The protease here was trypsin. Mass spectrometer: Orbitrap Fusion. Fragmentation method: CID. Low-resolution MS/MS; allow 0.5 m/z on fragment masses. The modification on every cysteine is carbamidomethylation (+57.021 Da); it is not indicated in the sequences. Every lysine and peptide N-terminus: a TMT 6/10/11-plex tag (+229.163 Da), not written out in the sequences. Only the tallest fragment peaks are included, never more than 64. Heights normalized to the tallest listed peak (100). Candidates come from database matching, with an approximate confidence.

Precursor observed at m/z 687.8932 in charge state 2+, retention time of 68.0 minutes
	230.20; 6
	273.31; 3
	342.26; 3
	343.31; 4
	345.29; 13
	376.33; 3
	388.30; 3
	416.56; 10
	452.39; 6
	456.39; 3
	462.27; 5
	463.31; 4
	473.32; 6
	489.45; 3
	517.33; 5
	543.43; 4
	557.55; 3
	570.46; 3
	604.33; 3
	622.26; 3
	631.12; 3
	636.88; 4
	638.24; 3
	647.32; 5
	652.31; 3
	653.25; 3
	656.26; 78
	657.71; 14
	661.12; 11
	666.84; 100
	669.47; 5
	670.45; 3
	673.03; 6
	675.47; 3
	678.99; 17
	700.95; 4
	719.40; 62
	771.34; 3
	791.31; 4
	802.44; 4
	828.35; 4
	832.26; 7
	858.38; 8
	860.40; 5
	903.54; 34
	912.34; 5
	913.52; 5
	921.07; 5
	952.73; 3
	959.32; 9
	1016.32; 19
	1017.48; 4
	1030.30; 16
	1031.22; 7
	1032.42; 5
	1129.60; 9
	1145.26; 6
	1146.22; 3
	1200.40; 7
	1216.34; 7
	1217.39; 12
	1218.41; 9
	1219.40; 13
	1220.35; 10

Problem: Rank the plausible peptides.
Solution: DATSDLAIIAR
Assignment confidence: near certain, 99%

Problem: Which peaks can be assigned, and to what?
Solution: y(6) (656.26); y(7) (771.34); y(8) (858.38); y(9) (959.32); y(10) (1030.30); b(1) (345.29); b(3) (517.33); b(4) (604.33); b(5) (719.40); b(6) (832.26); b(7) (903.54); b(8) (1016.32); b(9) (1129.60); b(10) (1200.40); precursor-18^2 (678.99); b(8)+i (1017.48); y(10)+i (1031.22)

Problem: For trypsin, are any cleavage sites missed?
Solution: No site was missed.

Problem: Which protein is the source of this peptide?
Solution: Pre-mRNA-splicing factor ATP-dependent RNA helicase PRP16 (DHX38, Q92620), residues 435 to 445.

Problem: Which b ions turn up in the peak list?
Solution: b1, b3, b4, b5, b6, b7, b8, b9 and b10.

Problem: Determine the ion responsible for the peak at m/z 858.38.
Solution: The identity of the m/z 858.38 peak is y(8): the last 8 residues (SDLAIIAR), charge 1+.